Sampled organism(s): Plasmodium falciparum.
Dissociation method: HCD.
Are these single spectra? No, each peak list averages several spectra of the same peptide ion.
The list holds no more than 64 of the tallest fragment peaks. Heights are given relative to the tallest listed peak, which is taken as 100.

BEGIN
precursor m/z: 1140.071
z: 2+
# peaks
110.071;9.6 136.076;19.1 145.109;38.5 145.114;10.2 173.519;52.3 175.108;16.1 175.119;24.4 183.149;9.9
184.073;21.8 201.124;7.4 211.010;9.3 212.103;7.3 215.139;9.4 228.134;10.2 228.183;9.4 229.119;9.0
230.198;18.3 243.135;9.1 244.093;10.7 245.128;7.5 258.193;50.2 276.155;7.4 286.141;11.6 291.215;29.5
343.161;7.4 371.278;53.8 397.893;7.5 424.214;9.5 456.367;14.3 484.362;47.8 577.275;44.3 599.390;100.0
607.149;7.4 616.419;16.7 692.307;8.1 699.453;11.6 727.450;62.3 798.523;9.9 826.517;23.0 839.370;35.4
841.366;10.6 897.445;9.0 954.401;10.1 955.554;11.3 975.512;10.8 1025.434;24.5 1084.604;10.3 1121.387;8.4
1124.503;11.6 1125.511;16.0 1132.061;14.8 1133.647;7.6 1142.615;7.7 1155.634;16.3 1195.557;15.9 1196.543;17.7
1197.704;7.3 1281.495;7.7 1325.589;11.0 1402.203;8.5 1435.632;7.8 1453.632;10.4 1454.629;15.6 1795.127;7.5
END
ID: [+144.1021]-ILLDQVEEAVADFDEC[+57.0215]IR, 99%
Share of listed intensity explained: 67%
Marked peaks: cleaved tag (145.11), y1 (175.12), int(LD-CO) (201.12), int(QV) (228.13), int(LD) (229.12), a1 (230.20), int(DQ) (244.09), b1 (258.19), int(VAD) (286.14), int(DQV) (343.16), b2 (371.28), a3 (456.37), b3 (484.36), y4 (577.28), b4 (599.39), y5 (692.31), a5 (699.45), b5 (727.45), a6 (798.52), b6 (826.52), y6 (839.37), y7 (954.40), b7 (955.55), y8 (1025.43), b8 (1084.60), y9 (1124.50), y9 13C (1125.51), b9 (1155.63), y10 (1195.56), y10 13C (1196.54), y12-H2O (1435.63), y12 (1453.63), y12 13C (1454.63)